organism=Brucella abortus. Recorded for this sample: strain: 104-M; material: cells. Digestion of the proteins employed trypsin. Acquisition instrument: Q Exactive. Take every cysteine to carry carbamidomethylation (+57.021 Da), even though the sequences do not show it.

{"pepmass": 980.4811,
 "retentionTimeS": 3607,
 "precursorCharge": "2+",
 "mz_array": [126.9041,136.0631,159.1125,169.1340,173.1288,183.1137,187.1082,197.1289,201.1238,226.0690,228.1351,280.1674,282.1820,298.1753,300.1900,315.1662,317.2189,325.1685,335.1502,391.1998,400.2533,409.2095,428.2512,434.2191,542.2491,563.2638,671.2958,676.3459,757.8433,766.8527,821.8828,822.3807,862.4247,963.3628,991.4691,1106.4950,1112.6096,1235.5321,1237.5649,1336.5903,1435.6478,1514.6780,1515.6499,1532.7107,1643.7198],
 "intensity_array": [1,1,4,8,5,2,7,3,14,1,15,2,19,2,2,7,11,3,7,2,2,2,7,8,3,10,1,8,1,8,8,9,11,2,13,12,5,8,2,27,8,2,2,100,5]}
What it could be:
* LSVQPVTEDEWIEVCR: 99%
PTMs: only the fixed ones; Elemental formula: C85H134N22O29S; Theoretical neutral mass: 1958.9408 Da; Bonds covered: 13 of 15; Taxon: Brucella abortus
What each peak is: int SV-CO = 159.1125, int PV-CO = 169.1340, a2 = 173.1288, b2-H2O = 183.1137, int SV = 187.1082, int PV = 197.1289, b2 = 201.1238, int VQ = 228.1351, int PVT-H2O = 280.1674, b3-H2O = 282.1820, int PVT = 298.1753, b3 = 300.1900, int SVQ = 315.1662, y2 = 335.1502, a4 = 400.2533, b4 = 428.2512, y3 = 434.2191, int PVTED = 542.2491, y4 = 563.2638, y5 = 676.3459, y12 2+ = 766.8527, y13-H2O 2+ = 821.8828, y13-NH3 2+ = 822.3807, y6 = 862.4247, y7 = 991.4691, y8 = 1106.4950, y9 = 1235.5321, y10 = 1336.5903, y11 = 1435.6478, y12 = 1532.7107